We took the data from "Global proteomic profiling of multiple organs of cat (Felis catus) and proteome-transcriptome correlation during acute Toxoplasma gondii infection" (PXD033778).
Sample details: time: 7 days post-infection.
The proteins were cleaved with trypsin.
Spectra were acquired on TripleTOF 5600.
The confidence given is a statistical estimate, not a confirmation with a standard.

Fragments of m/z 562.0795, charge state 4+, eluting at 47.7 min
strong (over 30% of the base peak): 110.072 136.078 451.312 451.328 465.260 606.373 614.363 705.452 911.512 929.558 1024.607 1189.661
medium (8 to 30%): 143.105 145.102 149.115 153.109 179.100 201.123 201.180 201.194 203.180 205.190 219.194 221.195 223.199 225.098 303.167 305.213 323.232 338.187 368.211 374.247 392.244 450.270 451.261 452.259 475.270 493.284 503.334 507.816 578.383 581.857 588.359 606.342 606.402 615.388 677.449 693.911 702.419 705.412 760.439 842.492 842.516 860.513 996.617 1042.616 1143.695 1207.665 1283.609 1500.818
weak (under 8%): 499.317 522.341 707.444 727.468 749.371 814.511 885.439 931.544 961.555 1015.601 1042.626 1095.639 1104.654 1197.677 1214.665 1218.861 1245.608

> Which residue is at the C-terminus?
K, lysine.

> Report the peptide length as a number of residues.
It contains 14 residues.

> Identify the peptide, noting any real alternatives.
[iTRAQ8plex]-STLVHSLFLTDLYK[iTRAQ8plex] (confidence 0.99)

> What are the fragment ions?
m/z 110.072: Imm-H
m/z 136.078: Imm-Y
m/z 305.213: whole tag
m/z 392.244: b1+
m/z 451.261: TLVH internal
m/z 451.312: y1+
m/z 493.284: b2+
m/z 578.383: a3+
m/z 588.359: b3-H2O+
m/z 606.373: b3+
m/z 677.449: a4+
m/z 702.419: b10++
m/z 705.452: b4+
m/z 727.468: y3+
m/z 814.511: a5+
m/z 842.492: b5+
m/z 911.512: b6-H2O+
m/z 1024.607: b7-H2O+
m/z 1042.616: b7+
m/z 1500.818: b11-H2O+

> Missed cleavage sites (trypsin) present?
None.

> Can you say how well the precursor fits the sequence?
We calculate m/z 562.0818, so the error is -4.0 ppm.

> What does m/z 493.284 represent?
Assignment for m/z 493.284: b2+, i.e. the first 2 residues (ST), charge 1+.

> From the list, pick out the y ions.
y1 and y3.